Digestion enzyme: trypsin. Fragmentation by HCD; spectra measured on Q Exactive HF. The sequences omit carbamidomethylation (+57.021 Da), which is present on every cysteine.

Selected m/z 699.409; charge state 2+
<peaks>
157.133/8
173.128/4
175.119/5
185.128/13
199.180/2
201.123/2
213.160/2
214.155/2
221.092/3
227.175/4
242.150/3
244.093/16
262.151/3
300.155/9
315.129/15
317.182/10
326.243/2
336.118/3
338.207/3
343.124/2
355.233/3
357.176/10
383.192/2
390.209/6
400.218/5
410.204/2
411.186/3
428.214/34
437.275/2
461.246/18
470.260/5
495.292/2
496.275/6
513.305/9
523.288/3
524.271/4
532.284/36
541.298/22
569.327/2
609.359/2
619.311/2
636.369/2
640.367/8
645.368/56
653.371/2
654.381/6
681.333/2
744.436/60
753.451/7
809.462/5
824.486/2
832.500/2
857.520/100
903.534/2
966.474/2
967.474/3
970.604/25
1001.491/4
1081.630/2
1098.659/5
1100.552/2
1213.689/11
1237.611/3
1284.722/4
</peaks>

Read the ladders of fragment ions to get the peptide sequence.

Given a precursor m/z of 699.409 and a charge of 2+, the neutral mass equals 1396.803 Da.

y ions, from the C-terminus, starting at water plus a proton (19.018):
y1 175.119: +156.101 = R
y2 262.151: +87.032 = S
y3 390.209: +128.058 = Q
y4 461.246: +71.037 = A
y5 532.284: +71.038 = A
y6 645.368: +113.084 = L/I
y7 744.436: +99.068 = V
y8 857.520: +113.084 = L/I
y9 970.604: +113.084 = L/I
y10 1098.659: +128.055 = Q
y11 1213.689: +115.030 = D
y12 1284.722: +71.033 = A
The last y ion falls 113.09 short of MH+, which corresponds to L/I

For the b series, read from the N-terminus and start from a proton (1.007):
b2 185.128: +184.121 = a mass that would fit A + L/I
b3 300.155: +115.027 = D
b4 428.214: +128.059 = Q
b5 541.298: +113.084 = L/I
b6 654.381: +113.083 = L/I
b7 753.451: +99.070 = V

The peptide in the match is IADQILVIAAQSR, at 1396.804 Da by calculation. Note that the steps do not separate L from I.

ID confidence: near certain, 99%
Assignments: 857.520: y8+; 744.436: y7+; 645.368: y6+; 532.284: y5+; 428.214: b4+; 970.604: y9+; 541.298: b5+; 461.246: y4+; 244.093: internal DQ; 315.129: internal ADQ; 185.128: b2+; 1213.689: y11+; 357.176: internal DQI; 300.155: b3+; 513.305: a5+; 157.133: a2+; 753.451: b7+; 654.381: b6+; 390.209: y3+; 1098.659: y10+; 400.218: a4+; 470.260: internal DQIL; 175.119: y1+; 524.271: b5-NH3+; 227.175: internal IL; 1284.722: y12+; 355.233: internal QIL; 262.151: y2+; 242.150: internal QI; 523.288: b5-H2O+; 411.186: b4-NH3+; 326.243: internal ILV; 214.155: internal QI-CO; 1081.630: y10-NH3+; 199.180: internal IL-CO; 636.369: b6-H2O+; 410.204: b4-H2O+; 213.160: internal LV